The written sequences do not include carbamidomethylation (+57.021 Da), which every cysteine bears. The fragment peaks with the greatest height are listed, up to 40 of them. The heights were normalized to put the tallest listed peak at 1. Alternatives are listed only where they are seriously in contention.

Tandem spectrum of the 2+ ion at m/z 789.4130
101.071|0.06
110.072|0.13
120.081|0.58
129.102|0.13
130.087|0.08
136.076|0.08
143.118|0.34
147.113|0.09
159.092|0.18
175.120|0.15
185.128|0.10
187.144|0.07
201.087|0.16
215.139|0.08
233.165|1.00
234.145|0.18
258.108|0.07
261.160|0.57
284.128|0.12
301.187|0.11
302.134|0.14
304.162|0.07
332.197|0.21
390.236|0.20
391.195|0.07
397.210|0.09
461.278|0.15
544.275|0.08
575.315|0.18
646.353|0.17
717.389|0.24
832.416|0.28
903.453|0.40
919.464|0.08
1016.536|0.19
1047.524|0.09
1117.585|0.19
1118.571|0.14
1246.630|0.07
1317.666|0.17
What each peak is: 147.113 is y1 +K; 234.145 is y2 +S; 390.236 is y4 +GV; 575.315 is y6 +NA; 646.353 is y7 +A; 717.389 is y8 +A; 832.416 is y9 +D; 903.453 is y10 +A; 1016.536 is y11 +L; 1117.585 is y12 +T; 1246.630 is y13 +E; 1317.666 is y14 +A; 261.160 is b2 +FI; 332.197 is b3 +A; 129.102 is y1-H2O; 130.087 is y1-NH3; 544.275 is b5-H2O; 233.165 is a2; 185.128 is int(IA); 187.144 is int(TL-CO); 201.087 is int(AE); 215.139 is int(TL); 258.108 is int(ADA); 302.134 is int(AET); 120.081 is immonium F
Peptide candidates:
1) FIAETLADAANAGVSK [99%]
Modifications: none
Precursor error: +1.1 ppm
Explained intensity: 75%
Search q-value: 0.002
Source protein: Biopolymer transporter ExbD (A1356_06805, A0A177NAB8)
Location: 116-131
Measured neutral mass: 1576.811 Da
Termini: one end was not made by the enzyme
Residues whose order the peaks leave open: F1-I2, N11-A12, G13-V14

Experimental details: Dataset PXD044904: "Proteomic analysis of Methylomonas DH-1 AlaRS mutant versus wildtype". The specimen is from Methylomonas sp. Recorded for this sample: strain: DH-1; material: cells; medium: nitrate mineral salts medium with 20% methane. The protease used was trypsin. Fragmentation: HCD; instrument: Q Exactive Plus.